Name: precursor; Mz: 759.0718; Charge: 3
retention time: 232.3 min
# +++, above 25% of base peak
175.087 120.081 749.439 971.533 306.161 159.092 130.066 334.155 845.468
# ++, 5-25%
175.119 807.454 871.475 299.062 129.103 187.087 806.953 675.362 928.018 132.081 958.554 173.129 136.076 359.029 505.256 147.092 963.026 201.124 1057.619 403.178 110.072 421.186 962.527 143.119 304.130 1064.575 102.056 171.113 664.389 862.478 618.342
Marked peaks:
175.119 → y1
505.256 → y4
618.342 → y5
675.362 → y6
845.468 → y8
958.554 → y9
1057.619 → y10
664.389 → y12²⁺
749.439 → y14²⁺
806.953 → y15²⁺
871.475 → y16²⁺
928.018 → y17²⁺
971.533 → y18²⁺
1064.575 → y19²⁺
334.155 → b2
421.186 → b3
962.527 → y18-H2O²⁺
963.026 → y18-NH3²⁺
403.178 → b3-H2O
306.161 → a2
143.119 → GL-CO internal
171.113 → GL internal
173.129 → SL-CO internal
201.124 → SL internal
102.056 → imm. E
120.081 → imm. F
159.092 → imm. W
807.454 → y15²⁺+i
Likeliest peptide: FWSLEDGLNRVLGLGLGC[+57.0215]LR, probability 99%
Elemental formula: C102H163N29O28S
Calculated monoisotopic mass: 2274.1943 Da
Precursor mass error: -0.3 ppm
Share of listed intensity explained: 70%
Taxon: Homo sapiens
Precursor neutral mass: 2274.194 Da

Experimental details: Sample source (organism): Homo sapiens. The sample: material: peripheral blood mononuclear cells; treatment: inflammatory stimulation; extract: nuclear proteins; method: Q Exactive LC-MS/MS. Digestion was done with trypsin. Fragmented using HCD.